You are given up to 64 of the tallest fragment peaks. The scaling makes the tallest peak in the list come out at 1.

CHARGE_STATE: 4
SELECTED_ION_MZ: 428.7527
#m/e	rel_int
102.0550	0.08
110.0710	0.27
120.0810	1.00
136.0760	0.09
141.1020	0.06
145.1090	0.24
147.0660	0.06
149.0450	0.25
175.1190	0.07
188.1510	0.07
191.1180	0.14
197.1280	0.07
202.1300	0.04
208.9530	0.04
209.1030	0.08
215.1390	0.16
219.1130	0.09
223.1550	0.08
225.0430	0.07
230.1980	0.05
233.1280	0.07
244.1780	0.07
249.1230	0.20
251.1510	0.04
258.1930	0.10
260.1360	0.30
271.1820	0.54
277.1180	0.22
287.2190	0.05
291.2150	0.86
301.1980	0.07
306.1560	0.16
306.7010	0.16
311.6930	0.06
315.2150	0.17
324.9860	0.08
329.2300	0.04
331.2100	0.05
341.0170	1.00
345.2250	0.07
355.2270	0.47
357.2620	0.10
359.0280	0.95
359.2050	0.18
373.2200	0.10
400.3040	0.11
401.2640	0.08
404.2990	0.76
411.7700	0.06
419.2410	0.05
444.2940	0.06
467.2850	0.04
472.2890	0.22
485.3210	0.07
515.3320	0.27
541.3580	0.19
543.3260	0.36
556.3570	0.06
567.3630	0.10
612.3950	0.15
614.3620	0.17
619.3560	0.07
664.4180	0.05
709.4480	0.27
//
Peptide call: (+144.10)-DLGLAFEIPAHIK(+144.10) (confidence 99%)
PTMs: an iTRAQ 4-plex tag on the N-terminus and an iTRAQ 4-plex tag on K13
Formula: C75[13C]6H130N18[15N]2O20
Precursor mass error: -5.6 ppm
Intensity explained: 60%
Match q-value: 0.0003
Neutral mass: 1710.982 Da
Peak labels:
120.0810,imm F
291.2150,y1
404.2990,y2
271.1820,y3^2
355.2270,y5^2
543.3260,b4
260.1360,b1
709.4480,y5
515.3320,a4
110.0710,imm H
145.1090,intact tag
277.1180,internal FE
249.1230,internal FE-28
541.3580,y3
614.3620,b5
306.1560,internal PAH
306.7010,y4^2
612.3950,y4
191.1180,internal AF-28
373.2200,b2
219.1130,internal AF
223.1550,internal HI-28
209.1030,internal AH
102.0550,imm E
345.2250,a2
411.7700,y6^2
419.2410,internal IPAH
251.1510,internal HI
467.2850,y7-18^2

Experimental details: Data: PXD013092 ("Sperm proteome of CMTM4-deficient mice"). Material from Mus musculus was analysed. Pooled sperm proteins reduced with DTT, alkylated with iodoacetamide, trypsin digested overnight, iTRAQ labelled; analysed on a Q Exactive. Peptides were generated by digestion with trypsin. The instrument in this experiment was Q Exactive.